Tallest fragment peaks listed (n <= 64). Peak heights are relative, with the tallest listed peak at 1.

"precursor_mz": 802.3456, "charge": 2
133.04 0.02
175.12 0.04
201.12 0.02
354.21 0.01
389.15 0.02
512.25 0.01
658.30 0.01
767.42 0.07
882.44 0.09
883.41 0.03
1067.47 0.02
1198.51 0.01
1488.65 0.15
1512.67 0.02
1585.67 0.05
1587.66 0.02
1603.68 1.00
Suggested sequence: DLC(+57.02)MSDDRVSSYR
Confidence: 0.99
PTMs: carbamidomethylation on C3; Mass error: +0.0 ppm; Intensity explained: 91%; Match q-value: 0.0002; From protein: Uncharacterized protein (NEMVEDRAFT_v1g208016, A7S7J3); Protein's organism: Nematostella vectensis; Observed mass: 1602.677 Da; Order taken from the database: L2-C3, M4-D6, R8-V9, S10-Y12
Labelled peaks: 175.12 y1; 512.25 y4; 767.42 y6; 882.44 y7; 1488.65 y12; 389.15 b3; 1067.47 y9-NH3; 1198.51 y10-NH3; 201.12 a2; 1603.68 parent; 133.04 imm. C(cam)

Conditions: In terms of species, the sample is from Nematostella vectensis. Digestion: trypsin. For these measurements the instrument was Q Exactive. Processing: isotope clusters collapsed and converted to charge 1; other peaks left as measured.